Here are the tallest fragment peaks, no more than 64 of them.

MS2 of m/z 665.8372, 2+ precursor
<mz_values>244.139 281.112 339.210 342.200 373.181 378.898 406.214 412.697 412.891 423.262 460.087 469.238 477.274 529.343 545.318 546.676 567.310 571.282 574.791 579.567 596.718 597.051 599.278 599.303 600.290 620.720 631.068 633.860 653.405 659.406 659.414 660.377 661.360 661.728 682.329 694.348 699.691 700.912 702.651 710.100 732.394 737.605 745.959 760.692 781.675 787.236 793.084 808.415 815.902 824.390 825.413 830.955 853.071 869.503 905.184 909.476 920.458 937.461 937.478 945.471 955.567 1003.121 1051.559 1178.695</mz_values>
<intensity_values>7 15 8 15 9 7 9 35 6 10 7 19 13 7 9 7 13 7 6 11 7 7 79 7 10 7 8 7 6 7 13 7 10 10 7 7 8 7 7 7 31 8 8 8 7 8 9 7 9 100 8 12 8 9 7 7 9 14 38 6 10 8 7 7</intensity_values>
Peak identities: y2 +DF at 281.11; y6 at 732.39; b2 +RS at 244.14; b3 +E at 373.18; b5 +PE at 599.28; b7 +PQ at 824.39; b7++ at 412.70; b8 +I at 937.48; b8++ at 469.24; a5 at 571.28; a8 at 909.48; internal ILD at 342.20; internal PQILD at 567.31
Possible sequences:
#1 RSEPEPQILDF: 99%
Modified residues: none; Formula: C59H91N15O20; Theoretical neutral mass: 1329.6565 Da; Share of listed intensity explained: 47%; Bond coverage: 6 of 10; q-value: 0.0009; Observed mass: 1329.660 Da; Residues whose order the peaks leave open: R1-S2, P4-E5, P6-Q7, D10-F11

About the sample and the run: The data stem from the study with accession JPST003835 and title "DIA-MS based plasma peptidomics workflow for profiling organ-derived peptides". The specimen is from Mus musculus. Recorded for this sample: material: kidney; extract: endogenous peptide extract. Keep in mind that nobody digested this sample with a protease before measuring it. Source instrument: timsTOF HT.